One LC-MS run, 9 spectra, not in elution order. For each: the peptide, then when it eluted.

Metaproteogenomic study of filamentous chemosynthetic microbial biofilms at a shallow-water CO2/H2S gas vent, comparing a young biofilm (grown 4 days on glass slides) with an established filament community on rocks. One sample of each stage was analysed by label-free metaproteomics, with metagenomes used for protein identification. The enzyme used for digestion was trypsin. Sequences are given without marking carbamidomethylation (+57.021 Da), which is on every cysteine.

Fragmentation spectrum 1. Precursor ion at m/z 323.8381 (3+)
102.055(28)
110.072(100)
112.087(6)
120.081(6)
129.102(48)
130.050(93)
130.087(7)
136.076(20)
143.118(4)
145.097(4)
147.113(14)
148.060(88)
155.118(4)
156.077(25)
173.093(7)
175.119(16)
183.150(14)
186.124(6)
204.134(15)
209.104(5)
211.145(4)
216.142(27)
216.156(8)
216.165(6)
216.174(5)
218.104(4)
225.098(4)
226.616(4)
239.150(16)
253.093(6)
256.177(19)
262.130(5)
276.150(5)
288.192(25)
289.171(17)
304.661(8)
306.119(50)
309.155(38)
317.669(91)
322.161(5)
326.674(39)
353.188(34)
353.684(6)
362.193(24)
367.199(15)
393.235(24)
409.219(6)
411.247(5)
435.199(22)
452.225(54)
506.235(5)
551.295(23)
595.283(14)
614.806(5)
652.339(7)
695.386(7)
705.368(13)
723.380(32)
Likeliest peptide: KGEHVTAVE - 0.99
Marked peaks:
ion	m/z
imm(H)	110.072
y1-18	130.050
b6-18^2+	317.669
y1	148.060
b4	452.225
b6^2+	326.674
b7-18^2+	353.188
b7	723.380
imm(E)	102.055
b7^2+	362.193
b5	551.295
b4-17	435.199
b7-18	705.368
a7	695.386
int. TA	173.093
b6	652.339
int. HVTA	409.219
b2	186.124
b5^2+	276.150
b4-17^2+	218.104
int. TA-28	145.097
b4^2+	226.616
Elution time: 31.9 minutes

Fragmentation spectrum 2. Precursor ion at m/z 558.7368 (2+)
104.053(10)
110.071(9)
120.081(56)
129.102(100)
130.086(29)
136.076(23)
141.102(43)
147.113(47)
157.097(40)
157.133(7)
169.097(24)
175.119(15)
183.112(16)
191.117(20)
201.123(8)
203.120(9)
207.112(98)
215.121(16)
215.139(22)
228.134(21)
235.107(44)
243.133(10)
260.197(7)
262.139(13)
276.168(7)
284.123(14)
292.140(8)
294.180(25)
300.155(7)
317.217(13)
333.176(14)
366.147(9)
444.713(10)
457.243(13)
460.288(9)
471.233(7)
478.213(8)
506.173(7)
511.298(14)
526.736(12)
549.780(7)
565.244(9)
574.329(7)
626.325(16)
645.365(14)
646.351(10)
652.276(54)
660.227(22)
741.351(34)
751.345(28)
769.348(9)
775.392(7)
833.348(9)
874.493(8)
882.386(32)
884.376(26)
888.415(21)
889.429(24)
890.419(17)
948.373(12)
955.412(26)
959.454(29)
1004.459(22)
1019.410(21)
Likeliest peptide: PADM[+15.9949]NDYFK - 0.99
Marked peaks:
ion	m/z
y1-18	129.102
imm(F)	120.081
y1	147.113
a2	141.102
y1-17	130.086
y8-64	955.412
y7-64	884.376
y2	294.180
b2	169.097
imm(Y)	136.076
b6	660.227
y8	1019.410
b3	284.123
y3	457.243
y7	948.373
precursor-64^2+	526.736
imm(M)	104.053
y6-64	769.348
y6	833.348
y2-18	276.168
Elution time: 55.6 minutes

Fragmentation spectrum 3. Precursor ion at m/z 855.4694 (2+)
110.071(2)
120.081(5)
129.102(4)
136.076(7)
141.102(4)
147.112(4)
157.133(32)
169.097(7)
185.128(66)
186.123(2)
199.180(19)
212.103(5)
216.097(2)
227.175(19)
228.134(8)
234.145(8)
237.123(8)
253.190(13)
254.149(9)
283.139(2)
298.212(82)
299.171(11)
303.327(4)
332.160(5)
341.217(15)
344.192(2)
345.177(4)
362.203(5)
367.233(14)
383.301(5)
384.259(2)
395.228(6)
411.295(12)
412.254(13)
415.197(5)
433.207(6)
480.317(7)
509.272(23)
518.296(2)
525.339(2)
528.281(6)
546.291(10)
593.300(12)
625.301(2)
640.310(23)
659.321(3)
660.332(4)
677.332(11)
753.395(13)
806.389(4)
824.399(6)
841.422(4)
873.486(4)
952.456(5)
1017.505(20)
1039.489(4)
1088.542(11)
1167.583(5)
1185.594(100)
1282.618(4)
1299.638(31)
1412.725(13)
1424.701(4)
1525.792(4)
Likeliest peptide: AIILNPAYTLMFQSK - 0.99
Marked peaks:
ion	m/z
y10	1185.594
b3	298.212
b2	185.128
a2	157.133
y11	1299.638
y5	640.310
y4	509.272
y8	1017.505
int. II-28	199.180
int. II	227.175
int. ILN	341.217
y6	753.395
y12	1412.725
b4	411.295
y10^2+	593.300
int. PAYTLM	677.332
y9	1088.542
int. PAYTL	546.291
int. LN	228.134
y2	234.145
int. PA	169.097
imm(Y)	136.076
int. PAYT	433.207
y3	362.203
int. NP	212.103
y10-18	1167.583
a4	383.301
imm(F)	120.081
int. PAY	332.160
y11-17	1282.618
y13	1525.792
y3-17	345.177
y1-18	129.102
y1	147.112
int. PA-28	141.102
y3-18	344.192
int. NPA	283.139
b5	525.339
int. QS	216.097
Elution time: 147.8 minutes

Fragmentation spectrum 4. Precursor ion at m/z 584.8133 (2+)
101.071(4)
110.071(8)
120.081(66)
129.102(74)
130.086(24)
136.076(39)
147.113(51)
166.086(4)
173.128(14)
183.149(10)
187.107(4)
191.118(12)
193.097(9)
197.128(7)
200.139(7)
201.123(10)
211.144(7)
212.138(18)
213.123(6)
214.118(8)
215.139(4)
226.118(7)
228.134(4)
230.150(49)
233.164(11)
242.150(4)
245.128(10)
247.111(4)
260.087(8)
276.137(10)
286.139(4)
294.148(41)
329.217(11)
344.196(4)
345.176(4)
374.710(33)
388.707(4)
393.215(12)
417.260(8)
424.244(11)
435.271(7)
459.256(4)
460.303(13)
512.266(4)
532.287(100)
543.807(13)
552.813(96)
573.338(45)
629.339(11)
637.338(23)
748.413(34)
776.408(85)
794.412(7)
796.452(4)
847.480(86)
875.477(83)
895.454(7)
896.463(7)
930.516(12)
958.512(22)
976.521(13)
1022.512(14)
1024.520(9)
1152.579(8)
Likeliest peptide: FLRDPFVM[+15.9949]K - 0.99
Marked peaks:
ion	m/z
b4	532.287
precursor-64^2+	552.813
a7	847.480
b6	776.408
b7	875.477
y1-18	129.102
imm(F)	120.081
y1	147.113
y2-64	230.150
y5-64	573.338
y2	294.148
a6	748.413
y1-17	130.086
y5	637.338
b8-64	958.512
b8	1022.512
y3	393.215
y3-64	329.217
a2	233.164
b5	629.339
y2-18	276.137
b3	417.260
b6^2+	388.707
int. PFV	344.196
Elution time: 91.6 minutes

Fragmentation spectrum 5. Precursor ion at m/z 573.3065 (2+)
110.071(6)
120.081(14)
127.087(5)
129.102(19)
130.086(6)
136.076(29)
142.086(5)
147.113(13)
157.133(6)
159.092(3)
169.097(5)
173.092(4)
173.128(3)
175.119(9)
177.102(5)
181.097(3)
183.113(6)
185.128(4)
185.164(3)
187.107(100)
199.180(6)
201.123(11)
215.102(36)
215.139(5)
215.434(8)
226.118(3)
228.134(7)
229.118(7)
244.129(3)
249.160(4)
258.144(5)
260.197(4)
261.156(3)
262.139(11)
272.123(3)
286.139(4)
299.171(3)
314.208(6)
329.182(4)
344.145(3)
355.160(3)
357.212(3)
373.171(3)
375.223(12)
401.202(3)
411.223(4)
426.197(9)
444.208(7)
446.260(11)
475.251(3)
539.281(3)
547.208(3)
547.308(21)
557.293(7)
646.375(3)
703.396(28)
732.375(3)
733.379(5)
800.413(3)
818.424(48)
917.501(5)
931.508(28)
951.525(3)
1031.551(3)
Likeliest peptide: DVIDGVTALDK - 0.99
Marked peaks:
ion	m/z
a2	187.107
y8	818.424
b2	215.102
y9	931.508
y7	703.396
y5	547.308
y1-18	129.102
y1	147.113
y3	375.223
int. VT	201.123
y2	262.139
y4	446.260
int. ID	229.118
y1-17	130.086
int. VT-18	183.113
int. AL-28	157.133
int. GVT	258.144
int. IDG	286.139
int. AL	185.128
int. GVTA	329.182
int. TA	173.092
y3-18	357.212
int. VT-28	173.128
y8-18	800.413
int. DGV	272.123
y2-18	244.129
y8-17^2+	401.202
int. DGVT	373.171
y6	646.375
Elution time: 101.1 minutes

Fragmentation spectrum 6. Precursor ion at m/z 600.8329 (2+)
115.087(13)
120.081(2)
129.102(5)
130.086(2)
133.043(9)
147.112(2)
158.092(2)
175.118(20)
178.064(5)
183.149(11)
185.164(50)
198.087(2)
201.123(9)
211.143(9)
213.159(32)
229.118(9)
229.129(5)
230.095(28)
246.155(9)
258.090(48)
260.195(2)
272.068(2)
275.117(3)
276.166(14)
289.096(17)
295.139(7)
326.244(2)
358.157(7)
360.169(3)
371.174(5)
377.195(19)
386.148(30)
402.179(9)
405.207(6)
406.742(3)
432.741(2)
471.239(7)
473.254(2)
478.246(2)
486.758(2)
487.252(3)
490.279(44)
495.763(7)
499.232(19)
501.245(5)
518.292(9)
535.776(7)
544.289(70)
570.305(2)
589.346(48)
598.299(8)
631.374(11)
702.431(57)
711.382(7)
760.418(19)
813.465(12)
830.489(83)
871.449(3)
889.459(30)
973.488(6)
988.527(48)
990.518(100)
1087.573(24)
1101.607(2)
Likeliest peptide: IPCQLVLMAR - 0.99
Marked peaks:
ion	m/z
y8	990.518
y7	830.489
y9^2+	544.289
y6	702.431
int. LV-28	185.164
int. PC	258.090
y5	589.346
y4	490.279
int. LV	213.159
int. PCQ	386.148
int. PC-28	230.095
y9	1087.573
y1	175.118
y3	377.195
b4	499.232
int. CQ	289.096
y7-17	813.465
a2	183.149
y2	246.155
int. CQL	402.179
b2	211.143
imm(C(cam))	133.043
int. PCQLV	598.299
y8^2+	495.763
y9-17^2+	535.776
b6	711.382
a4	471.239
y8-17	973.488
b3	371.174
int. CQLV	501.245
y2-17	229.129
y8-17^2+	487.252
y3-17	360.169
y1-17	158.092
y4-17	473.254
int. LVL	326.244
Elution time: 123.0 minutes

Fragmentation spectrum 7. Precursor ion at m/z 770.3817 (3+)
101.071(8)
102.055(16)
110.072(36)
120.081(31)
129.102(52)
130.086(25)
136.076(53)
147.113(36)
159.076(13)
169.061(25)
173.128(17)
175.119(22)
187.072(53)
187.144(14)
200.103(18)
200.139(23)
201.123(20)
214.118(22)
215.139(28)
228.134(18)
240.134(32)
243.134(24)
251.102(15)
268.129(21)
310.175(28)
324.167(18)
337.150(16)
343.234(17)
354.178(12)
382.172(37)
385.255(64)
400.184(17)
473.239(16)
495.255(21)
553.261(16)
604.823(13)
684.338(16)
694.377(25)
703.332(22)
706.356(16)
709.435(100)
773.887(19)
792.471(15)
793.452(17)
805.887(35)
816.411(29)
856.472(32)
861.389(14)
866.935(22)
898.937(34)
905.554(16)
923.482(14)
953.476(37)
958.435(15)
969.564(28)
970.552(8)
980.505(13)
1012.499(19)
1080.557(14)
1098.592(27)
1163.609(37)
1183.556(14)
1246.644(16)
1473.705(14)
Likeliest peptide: EGVNISVHYM[+15.9949]PLHLTEYYK - 0.99
Marked peaks:
ion	m/z
imm(Y)	136.076
b2	187.072
y1-18	129.102
y9	1163.609
b4-18	382.172
y7	953.476
y1	147.113
imm(H)	110.072
y12^2+	805.887
y14^2+	898.937
y6	816.411
y2	310.175
y1-17	130.086
b2-18	169.061
y5	703.332
y14-64^2+	866.935
b3-18	268.129
b5-18	495.255
y12-64^2+	773.887
y16^2+	1012.499
int. SVH	324.167
b4	400.184
y10-64	1246.644
y3	473.239
a1	102.055
y11	1473.705
y16-64^2+	980.505
a2	159.076
Elution time: 124.8 minutes

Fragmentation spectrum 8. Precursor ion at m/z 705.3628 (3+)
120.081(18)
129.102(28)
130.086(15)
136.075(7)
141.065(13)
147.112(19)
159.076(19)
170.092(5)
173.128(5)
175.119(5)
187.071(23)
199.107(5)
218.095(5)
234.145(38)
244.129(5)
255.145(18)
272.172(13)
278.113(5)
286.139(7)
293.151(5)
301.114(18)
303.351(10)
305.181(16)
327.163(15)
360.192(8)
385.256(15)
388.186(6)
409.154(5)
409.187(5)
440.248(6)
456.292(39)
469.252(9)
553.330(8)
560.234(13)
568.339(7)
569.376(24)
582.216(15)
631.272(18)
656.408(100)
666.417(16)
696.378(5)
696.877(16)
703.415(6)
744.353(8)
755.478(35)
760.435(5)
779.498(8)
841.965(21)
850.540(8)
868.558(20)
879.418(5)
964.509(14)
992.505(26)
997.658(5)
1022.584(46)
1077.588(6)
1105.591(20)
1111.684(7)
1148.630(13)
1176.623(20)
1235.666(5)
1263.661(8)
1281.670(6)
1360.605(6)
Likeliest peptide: GENMYNFFDKLVSIALPR - 0.99
Marked peaks:
ion	m/z
y6	656.408
y4	456.292
y7	755.478
y5	569.376
b2	187.071
y14^2+	841.965
y8	868.558
a2	159.076
imm(F)	120.081
b3	301.114
y2-17	255.145
y3	385.256
y16^2+	964.509
y2	272.172
y10	1111.684
imm(Y)	136.075
y12^2+	703.415
int. YN	278.113
y1	175.119
int. NFF	409.187
y13^2+	760.435
int. DK	244.129
int. NMY	409.154
Elution time: 166.4 minutes

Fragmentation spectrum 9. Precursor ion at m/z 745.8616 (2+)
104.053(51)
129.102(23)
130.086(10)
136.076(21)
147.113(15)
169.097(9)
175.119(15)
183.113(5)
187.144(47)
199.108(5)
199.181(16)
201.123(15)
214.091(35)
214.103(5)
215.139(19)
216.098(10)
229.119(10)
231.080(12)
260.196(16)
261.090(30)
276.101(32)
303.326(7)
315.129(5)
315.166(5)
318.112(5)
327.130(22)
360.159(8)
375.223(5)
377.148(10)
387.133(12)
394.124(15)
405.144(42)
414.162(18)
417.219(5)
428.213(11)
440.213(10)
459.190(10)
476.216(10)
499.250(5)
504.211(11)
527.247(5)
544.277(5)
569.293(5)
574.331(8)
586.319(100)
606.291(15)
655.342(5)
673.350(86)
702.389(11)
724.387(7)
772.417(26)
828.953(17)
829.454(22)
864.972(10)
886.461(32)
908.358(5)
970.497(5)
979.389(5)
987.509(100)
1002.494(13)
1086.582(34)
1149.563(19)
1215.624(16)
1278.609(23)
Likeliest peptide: SGMEVTNVSPNDLK - 0.99
Marked peaks:
ion	m/z
y5	586.319
y9	987.509
y6	673.350
imm(M)	104.053
b4	405.144
y10	1086.582
b3	276.101
y8	886.461
int. ME	261.090
y7	772.417
y1-18	129.102
int. PND	327.130
int. SPND	414.162
y11	1215.624
y2	260.196
int. VT	201.123
y1	147.113
b4-18	387.133
b5	504.211
a4	377.148
a5	476.216
int. EV	229.119
int. TN	216.098
int. PNDL	440.213
y1-17	130.086
int. MEV	360.159
y6-18	655.342
int. VTN	315.166
y3	375.223
int. VT-18	183.113
y5-17	569.293
int. GME	318.112
Elution time: 87.8 minutes